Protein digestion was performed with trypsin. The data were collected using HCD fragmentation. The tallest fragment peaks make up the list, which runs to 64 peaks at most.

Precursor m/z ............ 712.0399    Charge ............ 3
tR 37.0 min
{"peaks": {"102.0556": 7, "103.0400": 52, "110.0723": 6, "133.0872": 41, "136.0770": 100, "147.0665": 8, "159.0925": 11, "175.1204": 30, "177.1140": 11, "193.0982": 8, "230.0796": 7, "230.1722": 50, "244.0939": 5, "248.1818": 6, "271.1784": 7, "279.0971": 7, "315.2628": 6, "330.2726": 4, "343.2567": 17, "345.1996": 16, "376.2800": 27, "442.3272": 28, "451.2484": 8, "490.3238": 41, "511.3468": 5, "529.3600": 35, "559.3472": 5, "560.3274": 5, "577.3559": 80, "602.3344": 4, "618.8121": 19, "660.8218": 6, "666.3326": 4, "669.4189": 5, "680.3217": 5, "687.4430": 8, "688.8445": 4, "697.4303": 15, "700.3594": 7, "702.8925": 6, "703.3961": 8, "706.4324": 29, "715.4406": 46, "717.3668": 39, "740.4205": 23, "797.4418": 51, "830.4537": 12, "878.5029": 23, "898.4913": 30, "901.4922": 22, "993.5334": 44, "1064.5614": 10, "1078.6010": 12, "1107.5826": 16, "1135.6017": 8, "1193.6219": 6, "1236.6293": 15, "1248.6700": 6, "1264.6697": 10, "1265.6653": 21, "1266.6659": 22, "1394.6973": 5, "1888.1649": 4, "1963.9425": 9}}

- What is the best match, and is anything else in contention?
  [+229.1629]-LVSWYDNETGYSNK[+229.1629]
P(correct): 0.99

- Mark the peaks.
  y1: 376.2800
y2: 490.3238
y3: 577.3559
y4: 740.4205
y5: 797.4418
y6: 898.4913
b1: 343.2567
b2: 442.3272
b3: 529.3600
b4: 715.4406
b5: 878.5029
b6: 993.5334
b7: 1107.5826
b8: 1236.6293
b10: 1394.6973
y3-H2O: 559.3472
y3-NH3: 560.3274
b3-H2O: 511.3468
b4-H2O: 697.4303
a1: 315.2628
a4: 687.4430
DN internal: 230.0796
NE internal: 244.0939
immonium E: 102.0556
immonium Y: 136.0770
immonium W: 159.0925
whole tag: 230.1722